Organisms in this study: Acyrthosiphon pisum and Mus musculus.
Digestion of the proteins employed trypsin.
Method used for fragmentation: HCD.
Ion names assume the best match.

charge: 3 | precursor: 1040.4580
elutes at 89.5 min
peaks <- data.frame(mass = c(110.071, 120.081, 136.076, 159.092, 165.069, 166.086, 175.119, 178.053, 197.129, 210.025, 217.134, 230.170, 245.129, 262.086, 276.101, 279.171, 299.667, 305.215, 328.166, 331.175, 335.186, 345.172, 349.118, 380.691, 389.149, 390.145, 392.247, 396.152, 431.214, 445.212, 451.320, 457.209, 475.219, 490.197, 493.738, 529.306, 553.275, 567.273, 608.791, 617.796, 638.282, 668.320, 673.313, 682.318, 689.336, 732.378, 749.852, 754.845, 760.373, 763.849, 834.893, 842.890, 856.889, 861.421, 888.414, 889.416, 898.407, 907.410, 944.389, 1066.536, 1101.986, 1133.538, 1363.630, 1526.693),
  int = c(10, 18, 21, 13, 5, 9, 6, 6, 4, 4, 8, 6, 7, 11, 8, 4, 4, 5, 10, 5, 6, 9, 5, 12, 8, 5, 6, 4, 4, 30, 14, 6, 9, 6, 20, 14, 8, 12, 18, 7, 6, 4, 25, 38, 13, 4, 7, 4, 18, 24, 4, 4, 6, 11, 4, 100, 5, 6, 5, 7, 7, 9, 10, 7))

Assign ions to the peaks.
166.086  y1 +F
279.171  y2 +L
392.247  b1 +(tmtpro)-S
529.306  b2 +H
689.336  b3 +C(cam)
345.172  b3^2+
760.373  b4 +A
380.691  b4^2+
889.416  b5 +E
445.212  b5^2+
493.738  b6^2+ +P
1133.538  b7 +F
567.273  b7^2+
617.796  b8^2+ +T
1363.630  b9 +E
682.318  b9^2+
1526.693  b10 +Y
763.849  b10^2+
856.889  b11^2+ +W
907.410  b12^2+ +T
608.791  b8-H2O^2+
673.313  b9-H2O^2+
754.845  b10-H2O^2+
898.407  b12-H2O^2+
732.378  a4
861.421  a5
217.134  internal PF-CO
245.129  internal PF
262.086  internal TC(cam)
276.101  internal M(ox)Q
349.118  internal SNM(ox)
389.149  internal C(cam)LD
390.145  internal NM(ox)Q
475.219  internal EPFT
490.197  internal TC(cam)LD
638.282  internal PFTEY
110.071  imm. H
120.081  imm. F
136.076  imm. Y
159.092  imm. W
305.215  tag ion

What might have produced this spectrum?
  (tmtpro)-SHC(cam)AEPFTEYWTC(cam)LDYSNM(ox)QLF (confidence 0.99)

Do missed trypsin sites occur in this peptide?
There are none.

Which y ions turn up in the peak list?
y1 and y2.

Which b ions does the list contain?
b1, b2, b3, b4, b5, b6, b7, b8, b9, b10, b11 and b12.

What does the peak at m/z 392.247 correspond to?
m/z 392.247: b1, the first residue (S), charge 1+.